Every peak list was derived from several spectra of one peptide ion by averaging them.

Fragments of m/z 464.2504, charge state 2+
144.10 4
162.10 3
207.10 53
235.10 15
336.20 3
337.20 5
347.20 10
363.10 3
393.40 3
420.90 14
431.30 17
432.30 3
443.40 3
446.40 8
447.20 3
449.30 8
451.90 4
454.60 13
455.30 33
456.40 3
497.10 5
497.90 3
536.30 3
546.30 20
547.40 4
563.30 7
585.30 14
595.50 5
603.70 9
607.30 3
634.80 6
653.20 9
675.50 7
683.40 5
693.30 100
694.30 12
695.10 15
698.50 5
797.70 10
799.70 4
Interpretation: SFFDGVKK, probability 99%
Explained intensity: 66%
Labelled peaks:
144.10 4 n/a
162.10 3 n/a
207.10 53 a2
235.10 15 b2
336.20 3 n/a
337.20 5 n/a
347.20 10 y6^2+
363.10 3 n/a
393.40 3 n/a
420.90 14 y7^2+
431.30 17 y4
432.30 3 y4 13C
443.40 3 n/a
446.40 8 n/a
447.20 3 n/a
449.30 8 n/a
451.90 4 n/a
454.60 13 n/a
455.30 33 precursor-H2O^2+
456.40 3 n/a
497.10 5 b4
497.90 3 n/a
536.30 3 b5-H2O
546.30 20 y5
547.40 4 y5 13C
563.30 7 n/a
585.30 14 n/a
595.50 5 n/a
603.70 9 n/a
607.30 3 n/a
634.80 6 n/a
653.20 9 b6
675.50 7 n/a
683.40 5 n/a
693.30 100 y6
694.30 12 y6 13C
695.10 15 n/a
698.50 5 n/a
797.70 10 n/a
799.70 4 n/a

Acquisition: Organism: Escherichia coli. Fragmented using CID. Low-resolution MS/MS; allow 0.5 m/z on fragment masses.